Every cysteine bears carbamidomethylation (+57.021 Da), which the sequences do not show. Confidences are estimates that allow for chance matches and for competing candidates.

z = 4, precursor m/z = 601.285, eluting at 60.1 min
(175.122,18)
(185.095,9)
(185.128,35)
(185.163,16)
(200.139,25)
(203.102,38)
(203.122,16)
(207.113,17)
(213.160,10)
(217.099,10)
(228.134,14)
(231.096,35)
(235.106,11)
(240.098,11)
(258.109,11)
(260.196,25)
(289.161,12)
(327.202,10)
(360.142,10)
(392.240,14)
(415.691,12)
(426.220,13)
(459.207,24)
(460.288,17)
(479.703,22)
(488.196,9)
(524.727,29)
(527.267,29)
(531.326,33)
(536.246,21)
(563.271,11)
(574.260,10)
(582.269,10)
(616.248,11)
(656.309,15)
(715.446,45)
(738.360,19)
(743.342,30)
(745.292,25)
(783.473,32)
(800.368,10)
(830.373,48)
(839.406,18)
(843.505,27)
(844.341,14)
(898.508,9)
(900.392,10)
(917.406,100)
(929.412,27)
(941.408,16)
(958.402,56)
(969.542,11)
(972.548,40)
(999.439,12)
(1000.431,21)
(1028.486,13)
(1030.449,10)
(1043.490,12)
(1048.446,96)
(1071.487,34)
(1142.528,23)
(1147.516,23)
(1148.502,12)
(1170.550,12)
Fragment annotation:
m/z 289.161: y(2) +NR
m/z 426.220: y(3) +H
m/z 527.267: y(4) +T
m/z 656.309: y(5) +E
m/z 743.342: y(6) +S
m/z 830.373: y(7) +S
m/z 415.691: y(7)^2+
m/z 917.406: y(8) +S
m/z 459.207: y(8)^2+
m/z 1048.446: y(9) +M
m/z 524.727: y(9)^2+
m/z 1147.516: y(10) +V
m/z 574.260: y(10)^2+
m/z 185.128: b(2) +AL
m/z 800.368: b(7)
m/z 929.412: b(8) +E
m/z 1028.486: b(9) +V
m/z 1142.528: b(10) +N
m/z 185.163: internal-LV-CO
m/z 200.139: internal-NL-CO
m/z 213.160: internal-LV
m/z 228.134: internal-NL
m/z 231.096: internal-ET
m/z 327.202: internal-VNL
Possible peptides:
#1 ALSCRPDEVNLVMSSSETHNR [99%]
Modified residues: only the fixed ones
Calculated monoisotopic mass: 2401.1114 Da
Bond coverage: 14 of 20
Taxon: Cupriavidus metallidurans
Observed mass: 2401.111 Da
Residues the ladder does not order: A1-L2, S3-D7, N20-R21
Likely co-fragmented peptide: TTCTGVEMFR [z=2] - b(2) 203.102, y(4) 582.269, y(6) 738.360, y(7) 839.406, y(8) 999.439

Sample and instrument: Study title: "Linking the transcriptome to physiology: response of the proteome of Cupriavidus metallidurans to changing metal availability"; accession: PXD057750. Material from Cupriavidus metallidurans CH34 was analysed. Sample conditions: medium: Tris-buffered mineral salt medium with sodium gluconate. Protease: trypsin. Tandem mass spectra were obtained on Orbitrap Exploris 480 by means of HCD fragmentation.